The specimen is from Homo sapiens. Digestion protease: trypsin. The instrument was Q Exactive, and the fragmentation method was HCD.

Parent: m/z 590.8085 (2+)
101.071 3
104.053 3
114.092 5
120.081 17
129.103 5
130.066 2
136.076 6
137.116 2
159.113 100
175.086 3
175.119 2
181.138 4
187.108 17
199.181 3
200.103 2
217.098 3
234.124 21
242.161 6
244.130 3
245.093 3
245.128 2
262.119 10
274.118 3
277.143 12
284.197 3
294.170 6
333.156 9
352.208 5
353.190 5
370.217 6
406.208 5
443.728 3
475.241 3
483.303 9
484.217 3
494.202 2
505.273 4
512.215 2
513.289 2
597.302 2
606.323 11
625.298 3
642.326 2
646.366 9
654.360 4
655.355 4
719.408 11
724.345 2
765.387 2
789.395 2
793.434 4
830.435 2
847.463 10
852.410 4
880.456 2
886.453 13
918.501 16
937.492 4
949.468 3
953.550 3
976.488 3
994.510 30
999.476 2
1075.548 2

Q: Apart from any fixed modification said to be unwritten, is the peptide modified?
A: The answer is yes: a heavy SILAC label on K11.

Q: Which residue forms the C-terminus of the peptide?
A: Lysine, i.e. K.

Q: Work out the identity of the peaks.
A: 242.161 (y2), 370.217 (y3), 483.303 (y4), 646.366 (y5), 793.434 (y6), 937.492 (y8), 994.510 (y9), 187.108 (b2), 244.130 (b3), 137.116 (y1-18), 352.208 (y3-18), 353.190 (y3-17), 159.113 (a2), 101.071 (Imm-Q), 120.081 (Imm-F), 136.076 (Imm-Y)

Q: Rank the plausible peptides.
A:
#1 SVGGSFYLQSK[Label:13C(6)15N(2)] - 99%

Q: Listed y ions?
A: y2, y3, y4, y5, y6, y8 and y9.

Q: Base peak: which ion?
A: It is a2 at m/z 159.113: the first 2 residues (SV), charge 1+, minus CO.